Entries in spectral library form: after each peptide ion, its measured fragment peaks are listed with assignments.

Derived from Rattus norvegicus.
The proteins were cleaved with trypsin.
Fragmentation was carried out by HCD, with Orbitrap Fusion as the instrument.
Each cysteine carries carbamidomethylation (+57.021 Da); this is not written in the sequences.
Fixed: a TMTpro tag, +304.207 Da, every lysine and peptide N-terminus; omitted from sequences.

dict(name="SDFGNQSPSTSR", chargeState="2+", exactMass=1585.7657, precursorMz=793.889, peaks=[(158.0923, 0.10, "y1-NH3+"), (167.0814, 0.06), (175.1189, 0.24, "y1+"), (212.3774, 0.08), (212.3840, 0.06), (230.1702, 0.11), (233.1801, 0.07), (262.1508, 0.08, "y2+"), (268.1289, 0.10), (305.2141, 0.06, "whole tag"), (337.1501, 0.06), (355.1606, 0.06), (392.2458, 0.14, "b1+"), (487.2505, 0.08), (507.2731, 0.45, "b2+"), (530.2565, 0.18, "y5-NH3+"), (547.2830, 0.30, "y5+"), (634.3153, 0.15, "y6+"), (654.3419, 0.11, "b3+"), (711.3627, 0.11, "b4+"), (762.3729, 0.07, "y7+"), (825.4053, 0.14, "b5+"), (859.3888, 0.08, "y8-NH3+"), (933.4379, 0.10, "y9+"), (953.4648, 0.11, "b6+"), (1036.4797, 0.05), (1040.4971, 0.08, "b7+"), (1062.4956, 0.09, "y10-H2O+"), (1080.5060, 1.00, "y10+"), (1195.5311, 0.08, "y11+"), (1396.6198, 0.06), (1408.6125, 0.21), (1412.6283, 0.08), (1413.6326, 0.11), (1414.6309, 0.22), (1425.6353, 0.28), (1426.6361, 0.55), (1429.6418, 0.16), (1430.6490, 0.24), (1431.6528, 0.42)])
Probability: 99%

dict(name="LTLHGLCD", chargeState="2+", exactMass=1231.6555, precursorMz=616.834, peaks=[(173.4977, 0.06), (195.0876, 0.17, "HG internal"), (223.0826, 0.04), (230.1703, 0.05), (253.0930, 0.05), (274.1220, 0.04, "LC internal"), (276.0649, 0.06, "y2-H2O+"), (277.0489, 0.09), (290.1611, 0.05), (294.0755, 0.34, "y2+"), (305.2143, 0.06, "whole tag"), (308.1717, 0.08, "LHG internal"), (331.1434, 0.04, "GLC internal"), (371.2506, 0.10), (384.1877, 0.04), (385.2481, 0.74, "b4++"), (390.3035, 0.07, "a1+"), (399.7614, 0.08), (413.7587, 1.00, "b5++"), (418.2984, 0.17, "b1+"), (451.3199, 0.05), (456.3033, 0.13), (470.3007, 0.06, "b6++"), (475.3194, 0.05), (501.3354, 0.08, "b2-H2O+"), (504.8116, 0.04), (507.2730, 0.06), (519.3459, 0.48, "b2+"), (536.3183, 0.04), (588.4037, 0.05), (601.2393, 0.15, "y5+"), (604.4348, 0.15, "a3+"), (614.4190, 0.18, "b3-H2O+"), (620.3311, 0.04), (632.4297, 0.92, "b3+"), (654.3412, 0.07), (741.4935, 0.07, "a4+"), (769.4891, 0.06, "b4+"), (826.5098, 0.07, "b5+"), (850.4616, 0.04)])
Probability: 99%

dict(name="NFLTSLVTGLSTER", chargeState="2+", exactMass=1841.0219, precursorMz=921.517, peaks=[(173.4990, 1.00), (175.1190, 0.86, "y1+"), (230.1702, 0.40), (233.1802, 0.25), (305.2144, 0.39, "whole tag"), (348.2568, 0.21), (391.2621, 0.14, "a1+"), (392.2460, 0.13), (404.2823, 0.13), (419.2572, 0.72, "b1+"), (450.2679, 0.17), (451.3195, 0.54), (482.2867, 0.15), (492.2410, 0.14, "y4+"), (538.3305, 0.22, "a2+"), (548.3719, 0.25), (549.3354, 0.14), (552.3666, 0.17), (566.3256, 0.44, "b2+"), (679.4097, 0.28, "b3+"), (807.4186, 0.18), (867.4883, 0.17, "b5+"), (900.0070, 0.24), (913.5089, 0.23), (976.5471, 0.17), (981.5793, 0.15), (1062.5792, 0.18, "y10+"), (1063.5785, 0.18, "y10+ 13C"), (1163.6250, 0.18, "y11+"), (1164.6277, 0.39), (1277.7139, 0.28), (1424.7815, 0.21), (1538.8176, 0.13), (1664.8707, 0.16), (1670.8903, 0.16), (1681.8921, 0.50), (1682.8942, 0.71), (1685.9047, 0.55), (1686.9078, 0.69), (1687.9106, 0.96)])
Probability: 99%